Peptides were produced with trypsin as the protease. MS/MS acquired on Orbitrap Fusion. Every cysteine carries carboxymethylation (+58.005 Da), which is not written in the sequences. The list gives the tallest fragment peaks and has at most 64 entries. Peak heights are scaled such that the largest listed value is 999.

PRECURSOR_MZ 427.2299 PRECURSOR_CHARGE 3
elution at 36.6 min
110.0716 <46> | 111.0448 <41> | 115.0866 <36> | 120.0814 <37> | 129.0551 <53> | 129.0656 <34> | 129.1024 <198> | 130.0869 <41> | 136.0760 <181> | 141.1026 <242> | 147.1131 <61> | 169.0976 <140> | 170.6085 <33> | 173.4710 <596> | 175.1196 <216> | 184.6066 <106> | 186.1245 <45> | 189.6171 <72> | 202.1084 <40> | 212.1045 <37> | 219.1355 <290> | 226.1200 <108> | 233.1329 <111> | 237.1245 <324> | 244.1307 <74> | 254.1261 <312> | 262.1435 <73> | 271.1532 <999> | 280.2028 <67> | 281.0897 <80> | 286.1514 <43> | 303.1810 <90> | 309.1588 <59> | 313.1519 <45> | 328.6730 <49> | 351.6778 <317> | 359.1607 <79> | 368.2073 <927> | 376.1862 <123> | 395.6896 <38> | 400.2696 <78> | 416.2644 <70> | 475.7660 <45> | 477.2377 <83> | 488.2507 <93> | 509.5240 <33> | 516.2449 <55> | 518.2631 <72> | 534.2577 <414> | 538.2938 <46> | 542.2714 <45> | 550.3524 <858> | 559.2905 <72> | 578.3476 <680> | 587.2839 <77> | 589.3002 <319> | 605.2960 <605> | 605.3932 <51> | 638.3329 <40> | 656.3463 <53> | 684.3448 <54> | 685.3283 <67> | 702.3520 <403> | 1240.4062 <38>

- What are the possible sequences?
  NRPPLPAGTNS(fo)K
Certainty: probable, 90%

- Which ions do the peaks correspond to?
  129.0656 int AG, 129.1024 y1-H2O, 130.0869 y1-NH3, 141.1026 int PA-CO, 147.1131 y1, 169.0976 int PA, 184.6066 b3(2+), 226.1200 int PAG, 233.1329 b4(2+), 244.1307 y2-H2O, 254.1261 b2-NH3, 262.1435 y2, 271.1532 b2, 351.6778 y7(2+), 359.1607 y3-NH3, 368.2073 b3, 376.1862 y3, 477.2377 y4, 516.2449 y5-H2O, 534.2577 y5, 550.3524 a5, 578.3476 b5, 587.2839 y6-H2O, 605.2960 y6, 684.3448 y7-H2O, 685.3283 y7-NH3, 702.3520 y7

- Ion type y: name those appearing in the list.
  y1, y2, y3, y4, y5, y6 and y7.